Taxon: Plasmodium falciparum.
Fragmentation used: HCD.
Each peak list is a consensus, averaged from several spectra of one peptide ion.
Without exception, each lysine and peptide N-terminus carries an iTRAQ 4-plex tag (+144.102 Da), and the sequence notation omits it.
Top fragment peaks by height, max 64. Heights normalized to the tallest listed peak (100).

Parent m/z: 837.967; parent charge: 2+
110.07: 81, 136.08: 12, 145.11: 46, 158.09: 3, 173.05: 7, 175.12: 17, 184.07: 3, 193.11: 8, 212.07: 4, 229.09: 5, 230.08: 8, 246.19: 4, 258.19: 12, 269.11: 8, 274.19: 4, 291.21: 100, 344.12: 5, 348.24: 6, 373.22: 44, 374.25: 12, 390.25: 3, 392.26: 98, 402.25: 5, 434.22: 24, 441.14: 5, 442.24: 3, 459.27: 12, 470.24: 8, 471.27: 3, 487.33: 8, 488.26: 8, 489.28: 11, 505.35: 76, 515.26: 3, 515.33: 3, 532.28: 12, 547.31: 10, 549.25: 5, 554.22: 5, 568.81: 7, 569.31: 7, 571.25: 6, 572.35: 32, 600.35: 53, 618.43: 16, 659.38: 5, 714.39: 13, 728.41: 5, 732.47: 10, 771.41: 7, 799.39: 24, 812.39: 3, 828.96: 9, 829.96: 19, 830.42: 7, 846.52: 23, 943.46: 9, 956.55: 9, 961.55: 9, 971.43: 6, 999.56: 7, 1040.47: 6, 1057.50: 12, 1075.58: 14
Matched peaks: 291.21 y1 +K | 392.26 y2 +T | 505.35 y3 +L | 618.43 y4 +I | 732.47 y5 +N | 846.52 y6 +N | 961.55 y7 +D | 1075.58 y8 +N | 258.19 b1 +I | 373.22 b2 +D | 600.35 b4 +NI | 714.39 b5 +N | 943.46 b7 +DN | 1057.50 b8 +N | 274.19 y1-NH3 | 374.25 y2-H2O | 487.33 y3-H2O | 470.24 b3-NH3 | 812.39 b6-NH3 | 1040.47 b8-NH3 | 459.27 a3 | 572.35 a4 | 828.96 p-H2O 2+ | 229.09 internal NN | 230.08 internal DN | 344.12 internal NDN | 145.11 tag ion
Top hit: IDNINDNNILTK
Est. probability: 99%
Competing matches: -
Monoisotopic mass: 1673.9192 Da
Intensity explained: 64%
Bond coverage: 10 of 11